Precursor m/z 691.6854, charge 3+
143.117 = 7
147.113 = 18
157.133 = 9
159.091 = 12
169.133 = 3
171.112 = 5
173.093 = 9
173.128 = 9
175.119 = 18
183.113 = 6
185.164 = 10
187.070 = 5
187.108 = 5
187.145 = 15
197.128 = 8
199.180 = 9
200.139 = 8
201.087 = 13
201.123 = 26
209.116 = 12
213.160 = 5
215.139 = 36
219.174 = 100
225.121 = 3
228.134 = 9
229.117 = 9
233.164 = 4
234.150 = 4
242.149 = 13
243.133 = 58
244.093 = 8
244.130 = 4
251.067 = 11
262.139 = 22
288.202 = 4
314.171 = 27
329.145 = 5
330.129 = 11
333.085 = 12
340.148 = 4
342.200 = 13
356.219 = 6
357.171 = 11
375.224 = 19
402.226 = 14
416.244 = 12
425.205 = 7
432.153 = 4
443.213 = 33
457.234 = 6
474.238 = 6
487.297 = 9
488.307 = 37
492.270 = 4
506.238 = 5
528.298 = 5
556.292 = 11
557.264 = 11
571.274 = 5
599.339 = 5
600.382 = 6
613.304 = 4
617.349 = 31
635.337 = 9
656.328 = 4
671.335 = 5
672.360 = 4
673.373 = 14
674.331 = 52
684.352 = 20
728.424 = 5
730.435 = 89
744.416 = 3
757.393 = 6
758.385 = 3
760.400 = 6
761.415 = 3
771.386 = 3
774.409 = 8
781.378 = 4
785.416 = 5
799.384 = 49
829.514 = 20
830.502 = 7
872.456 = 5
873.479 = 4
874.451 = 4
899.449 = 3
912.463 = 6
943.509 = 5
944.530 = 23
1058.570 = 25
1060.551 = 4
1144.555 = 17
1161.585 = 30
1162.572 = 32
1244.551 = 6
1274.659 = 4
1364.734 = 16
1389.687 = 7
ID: IEAELQDICNDVLELLDK (99%)
Molecular formula: C89H149N21O33S
Monoisotopic mass: 2072.0347 Da
Precursor mass error: -0.2 ppm
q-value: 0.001
Protein match: 14-3-3 protein beta/alpha (YWHAB, P31946)
Organism: Homo sapiens
Fragment assignments: 147.113 y(1), 262.139 y(2), 375.224 y(3), 488.307 y(4), 617.349 y(5), 730.435 y(6), 829.514 y(7), 944.530 y(8), 1058.570 y(9), 1161.585 y(10), 1274.659 y(11), 1389.687 y(12), 243.133 b(2), 314.171 b(3), 443.213 b(4), 556.292 b(5), 684.352 b(6), 799.384 b(7), 912.463 b(8), 1244.551 b(11), 244.130 y(2)-H2O, 599.339 y(5)-H2O, 1144.555 y(10)-NH3, 225.121 b(2)-H2O, 425.205 b(4)-H2O, 781.378 b(7)-H2O, 215.139 a(2), 528.298 a(5), 771.386 a(7), 173.093 int EA-CO, 185.164 int VL-CO, 201.087 int EA, 201.123 int DI-CO, 213.160 int VL, 229.117 int DI, 242.149 int LQ, 244.093 int QD, 329.145 int NDV, 330.129 int EAE, 333.085 int CND, 342.200 int VLE, 356.219 int LEL, 432.153 int CNDV

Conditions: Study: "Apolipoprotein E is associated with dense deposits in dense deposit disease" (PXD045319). Sample species: Homo sapiens. The study compares the glomerular proteome of two forms of C3 glomerulopathy, dense deposit disease and C3 glomerulonephritis, to explain why deposits appear dense only in dense deposit disease. Glomeruli were laser-microdissected from kidney biopsies of patient cases and controls and analysed by label-free LC-MS/MS. Experimental condition: material: laser-microdissected glomeruli (FFPE kidney biopsy); clinical group: dense deposit disease. enzyme=trypsin.